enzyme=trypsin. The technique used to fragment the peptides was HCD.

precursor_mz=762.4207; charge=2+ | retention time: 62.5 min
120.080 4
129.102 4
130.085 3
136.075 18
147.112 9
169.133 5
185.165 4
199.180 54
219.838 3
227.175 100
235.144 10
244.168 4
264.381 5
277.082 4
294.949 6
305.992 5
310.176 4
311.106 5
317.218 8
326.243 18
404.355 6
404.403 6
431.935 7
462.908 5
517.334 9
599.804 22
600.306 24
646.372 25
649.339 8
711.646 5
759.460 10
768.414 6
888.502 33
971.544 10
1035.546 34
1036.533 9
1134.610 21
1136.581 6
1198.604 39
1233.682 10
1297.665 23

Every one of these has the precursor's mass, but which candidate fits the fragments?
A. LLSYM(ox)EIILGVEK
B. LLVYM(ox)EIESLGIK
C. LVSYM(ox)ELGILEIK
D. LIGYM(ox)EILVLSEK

B: LLVYM(ox)EIESLGIK. In terms of matched b and y ions, the counts are 4 for A, 13 for B, 1 for C and 4 for D.

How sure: 0.99
Marked peaks: 147.112 (y1) | 317.218 (y3) | 517.334 (y5) | 646.372 (y6) | 759.460 (y7) | 888.502 (y8) | 1035.546 (y9) | 1198.604 (y10) | 599.804 (y10++) | 1297.665 (y11) | 649.339 (y11++) | 227.175 (b2) | 326.243 (b3) | 129.102 (y1-H2O) | 130.085 (y1-NH3) | 971.544 (y9-CH4SO) | 1134.610 (y10-CH4SO) | 199.180 (a2) | 311.106 (YM(ox) internal) | 136.075 (imm. Y) | 600.306 (y10++ M+1)